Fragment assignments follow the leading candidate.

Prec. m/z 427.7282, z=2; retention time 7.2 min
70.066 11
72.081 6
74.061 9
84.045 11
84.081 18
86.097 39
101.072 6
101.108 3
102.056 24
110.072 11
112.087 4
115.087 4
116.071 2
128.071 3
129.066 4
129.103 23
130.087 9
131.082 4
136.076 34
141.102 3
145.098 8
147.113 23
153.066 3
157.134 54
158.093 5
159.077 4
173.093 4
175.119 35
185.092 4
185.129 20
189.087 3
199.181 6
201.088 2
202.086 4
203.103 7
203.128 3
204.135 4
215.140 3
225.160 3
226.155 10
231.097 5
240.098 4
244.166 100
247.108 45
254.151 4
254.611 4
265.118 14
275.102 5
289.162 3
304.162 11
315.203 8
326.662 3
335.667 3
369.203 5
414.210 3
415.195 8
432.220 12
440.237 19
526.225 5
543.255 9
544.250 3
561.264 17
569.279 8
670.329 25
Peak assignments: immonium T (74.06), immonium E-H2O (84.05), immonium L/I (86.10), immonium E (102.06), immonium H (110.07), immonium R-NH3 (112.09), a2 (157.13), y1-NH3 (158.09), y1 (175.12), b2 (185.13), y6-H2O 2+ (326.66), y6 2+ (335.67), y3 (369.20), y4 (440.24), y5 (569.28), y6 (670.33)
Candidate: AITEAGHR (confidence 0.95)
Mass error: +1.4 ppm
Intensity explained: 37%
Species: Caenorhabditis elegans
Measured neutral mass: 853.442 Da

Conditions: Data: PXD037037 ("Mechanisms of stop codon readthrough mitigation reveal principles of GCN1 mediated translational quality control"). The study's record names Caenorhabditis elegans and Homo sapiens. The peptides result from digestion with trypsin. Fragmentation: HCD; instrument: Q Exactive HF.